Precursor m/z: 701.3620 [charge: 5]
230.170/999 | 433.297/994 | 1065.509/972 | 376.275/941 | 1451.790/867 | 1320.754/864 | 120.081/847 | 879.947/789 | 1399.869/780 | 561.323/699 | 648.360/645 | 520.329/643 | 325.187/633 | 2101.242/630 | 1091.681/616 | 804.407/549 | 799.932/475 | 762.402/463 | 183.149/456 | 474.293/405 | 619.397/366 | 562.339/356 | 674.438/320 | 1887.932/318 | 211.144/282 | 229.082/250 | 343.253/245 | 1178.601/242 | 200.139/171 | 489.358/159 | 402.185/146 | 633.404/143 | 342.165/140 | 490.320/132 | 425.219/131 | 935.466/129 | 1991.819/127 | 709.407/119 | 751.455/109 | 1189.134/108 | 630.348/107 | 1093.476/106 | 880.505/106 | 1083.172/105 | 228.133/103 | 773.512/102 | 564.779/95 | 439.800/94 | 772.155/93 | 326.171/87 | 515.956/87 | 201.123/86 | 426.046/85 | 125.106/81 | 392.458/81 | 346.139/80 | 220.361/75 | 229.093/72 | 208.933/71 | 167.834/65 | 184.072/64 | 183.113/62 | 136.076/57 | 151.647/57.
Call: [+229.1629]-LMSSNSTDLPLNIEC[+57.0215]FMNDK[+229.1629]DVSGK[+229.1629] (0.99)
Modifications: a TMT 6/10/11-plex tag on the N-terminus, carbamidomethylation on C15, a TMT 6/10/11-plex tag on K20 and a TMT 6/10/11-plex tag on K25
Molecular formula: C141[13C]12H251N34[15N]3O49S3
Error: -0.7 ppm
Matched intensity: 71%
Backbone bonds with an ion: 17 of 24
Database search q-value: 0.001
Species: Homo sapiens
Order not fixed by the main ion series: S6-D8, P10-I13, N18-D19, K20-D21
Peak labels: 230.170 whole tag; 433.297 y(2)+; 1065.509 b(8)+; 376.275 y(1)+; 1451.790 y(9)+; 1320.754 y(8)+; 120.081 imm F; 879.947 y(11)++; 561.323 b(3)+; 648.360 b(4)+; 520.329 y(3)+; 325.187 PLN internal; 1091.681 y(6)+; 799.932 y(10)++; 762.402 b(5)+; 183.149 LP-CO internal; 474.293 b(2)+; 619.397 y(4)+; 1887.932 y(12)+; 211.144 LP internal; 343.253 b(1)+; 1178.601 b(9)+; 200.139 LN-CO internal; 935.466 y(12)-H2O++; 630.348 b(4)-H2O+; 228.133 LN internal; 326.171 DLP internal

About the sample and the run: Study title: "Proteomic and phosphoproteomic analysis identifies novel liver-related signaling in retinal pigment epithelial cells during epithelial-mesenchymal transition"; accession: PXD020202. Sample source (organism): Homo sapiens. Conditions of this sample: strain: hiPSC-derived retinal pigment epithelium (from IMR-90 fibroblast iPSCs); material: cells. The digesting enzyme was trypsin. Tandem mass spectra were obtained on Q Exactive. The software merged each recognised isotope cluster into one peak at charge 1.